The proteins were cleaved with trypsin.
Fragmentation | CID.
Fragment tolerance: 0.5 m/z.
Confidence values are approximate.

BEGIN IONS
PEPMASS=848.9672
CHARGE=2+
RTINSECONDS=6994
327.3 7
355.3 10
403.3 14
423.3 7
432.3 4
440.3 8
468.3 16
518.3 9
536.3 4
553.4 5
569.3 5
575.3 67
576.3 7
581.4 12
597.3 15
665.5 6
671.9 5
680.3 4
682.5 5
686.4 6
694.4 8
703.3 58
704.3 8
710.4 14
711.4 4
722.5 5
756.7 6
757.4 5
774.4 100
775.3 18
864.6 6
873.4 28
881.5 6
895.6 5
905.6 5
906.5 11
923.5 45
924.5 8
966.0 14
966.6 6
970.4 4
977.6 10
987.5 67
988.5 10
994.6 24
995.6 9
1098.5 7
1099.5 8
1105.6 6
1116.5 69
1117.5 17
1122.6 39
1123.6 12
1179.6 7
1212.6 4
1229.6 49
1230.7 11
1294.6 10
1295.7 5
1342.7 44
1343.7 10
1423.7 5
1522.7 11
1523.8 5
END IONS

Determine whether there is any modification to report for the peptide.
None.

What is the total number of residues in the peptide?
The peptide has 16 residues.

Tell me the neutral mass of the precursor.
Mass (neutral) 1695.920 Da, computed as (m/z − 1.00728) × 2.

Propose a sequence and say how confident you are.
IAGILLENVAQGDEVR
Confidence: confident, 99%

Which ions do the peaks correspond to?
a4 (327.3); b4 (355.3); y3 (403.3); a5 (440.3); b5 (468.3); y4 (518.3); a6 (553.4); y5 (575.3); y5 isotope (576.3); b6 (581.4); y12++ (671.9); a7 (682.5); y6-NH3 (686.4); y6 (703.3); y6 isotope (704.3); b7 (710.4); b7 isotope (711.4); y7 (774.4); y7 isotope (775.3); y8 (873.4); a9 (895.6); b9-H2O (905.6); b9-NH3 (906.5); b9 (923.5); b9 isotope (924.5); a10 (966.6); y9-NH3 (970.4); b10-NH3 (977.6); y9 (987.5); y9 isotope (988.5); b10 (994.6); b10 isotope (995.6); y10-H2O (1098.5); y10-NH3 (1099.5); b11-NH3 (1105.6); y10 (1116.5); y10 isotope (1117.5); b11 (1122.6); b11 isotope (1123.6); b12 (1179.6); y11-NH3 (1212.6); y11 (1229.6); y11 isotope (1230.7); b13 (1294.6); b13 isotope (1295.7); y12 (1342.7); y12 isotope (1343.7); b14 (1423.7); b15 (1522.7); b15 isotope (1523.8)

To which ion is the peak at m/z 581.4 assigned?
The ion observed at m/z 581.4 is b6. It represents the first 6 residues (IAGILL), charge 1+.

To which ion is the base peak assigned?
It is y7 at m/z 774.4: the last 7 residues (AQGDEVR), charge 1+.

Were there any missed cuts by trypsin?
None.